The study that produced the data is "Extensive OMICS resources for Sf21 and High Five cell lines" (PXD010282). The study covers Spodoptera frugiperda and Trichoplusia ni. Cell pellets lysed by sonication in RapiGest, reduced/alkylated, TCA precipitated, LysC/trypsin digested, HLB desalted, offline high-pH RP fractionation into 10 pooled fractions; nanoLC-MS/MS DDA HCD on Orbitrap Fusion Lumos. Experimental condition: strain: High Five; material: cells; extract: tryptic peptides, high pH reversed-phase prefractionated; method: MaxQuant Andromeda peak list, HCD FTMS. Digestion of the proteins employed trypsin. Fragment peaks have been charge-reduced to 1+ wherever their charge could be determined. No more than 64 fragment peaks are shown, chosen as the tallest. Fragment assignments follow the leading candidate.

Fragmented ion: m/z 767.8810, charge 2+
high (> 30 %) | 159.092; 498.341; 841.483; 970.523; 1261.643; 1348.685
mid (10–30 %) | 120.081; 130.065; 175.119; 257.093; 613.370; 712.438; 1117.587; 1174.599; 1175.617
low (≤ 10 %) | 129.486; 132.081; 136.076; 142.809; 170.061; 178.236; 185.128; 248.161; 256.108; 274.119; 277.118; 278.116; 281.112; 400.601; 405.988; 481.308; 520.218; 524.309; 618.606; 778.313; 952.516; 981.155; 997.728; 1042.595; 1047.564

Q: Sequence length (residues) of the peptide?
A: Residues: 13.

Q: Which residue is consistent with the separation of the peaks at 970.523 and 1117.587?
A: The distance between the peaks is 147.064, which fits the residue mass of phenylalanine (F), 147.068.

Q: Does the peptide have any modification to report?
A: No, none.

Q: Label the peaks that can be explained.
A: {"y1": 175.119, "y4": 498.341, "y5": 613.370, "y6": 712.438, "y7": 841.483, "y8": 970.523, "y9": 1117.587, "y10": 1174.599, "y11": 1261.643, "y12": 1348.685, "b2": 274.119, "y4-NH3": 481.308, "y8-H2O": 952.516, "b2-H2O": 256.108, "int. FE": 277.118, "Imm-F": 120.081, "Imm-W": 159.092}

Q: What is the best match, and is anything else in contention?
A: WSSGFEEVDPLLR
Confidence: high, 99%